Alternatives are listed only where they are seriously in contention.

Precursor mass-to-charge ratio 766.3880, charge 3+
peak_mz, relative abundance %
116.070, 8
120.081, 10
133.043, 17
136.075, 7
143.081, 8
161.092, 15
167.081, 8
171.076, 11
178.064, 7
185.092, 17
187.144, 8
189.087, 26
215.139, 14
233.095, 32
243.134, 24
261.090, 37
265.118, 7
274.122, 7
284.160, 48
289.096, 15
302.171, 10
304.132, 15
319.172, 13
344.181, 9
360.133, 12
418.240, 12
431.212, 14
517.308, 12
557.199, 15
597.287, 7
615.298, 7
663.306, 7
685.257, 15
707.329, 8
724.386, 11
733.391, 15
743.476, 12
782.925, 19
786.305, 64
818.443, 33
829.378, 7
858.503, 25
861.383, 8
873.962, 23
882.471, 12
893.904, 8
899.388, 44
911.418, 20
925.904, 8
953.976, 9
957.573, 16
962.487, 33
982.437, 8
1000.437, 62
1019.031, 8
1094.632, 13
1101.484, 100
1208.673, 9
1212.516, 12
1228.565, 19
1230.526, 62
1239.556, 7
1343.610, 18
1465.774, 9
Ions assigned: 133.043 = immonium C(cam), 233.095 = a2, 261.090 = b2, 319.172 = y3, 360.133 = internal-C(+57.02)QA, 418.240 = y4, 517.308 = y5, 724.386 = y13-H2O++, 733.391 = y13++, 743.476 = y7, 782.925 = y14++, 818.443 = y15++, 858.503 = y8, 873.962 = y16-NH3++, 882.471 = y16++, 953.976 = y17-NH3++, 957.573 = y9, 962.487 = y17++, 1019.031 = y18++, 1094.632 = y10, 1208.673 = y11, 1465.774 = y13
ID: EMIC(+57.02)QAVEQNHVDLLVVGSR
Estimated confidence: 99%
Elemental formula: C96H161N29O32S2 | Monoisotopic mass: 2296.1304 Da | Matched intensity: 32% | Cleavages seen: 14 of 19 | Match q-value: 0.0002 | Residues the ladder does not order: E1-M2, E8-Q9, G18-R20

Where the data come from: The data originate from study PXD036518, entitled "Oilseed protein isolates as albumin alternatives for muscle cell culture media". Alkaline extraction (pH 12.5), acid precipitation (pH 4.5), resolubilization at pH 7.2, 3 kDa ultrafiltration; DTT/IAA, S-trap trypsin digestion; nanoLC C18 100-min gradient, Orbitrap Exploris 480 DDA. The sample: organism: Brassica napus; material: rapeseed protein isolate; extract: alkaline extraction, acid precipitation, soluble at pH 7.2, ultrafiltration 3 kDa. Digestion was done with trypsin. Fragmentation: HCD; instrument: Orbitrap Exploris 480.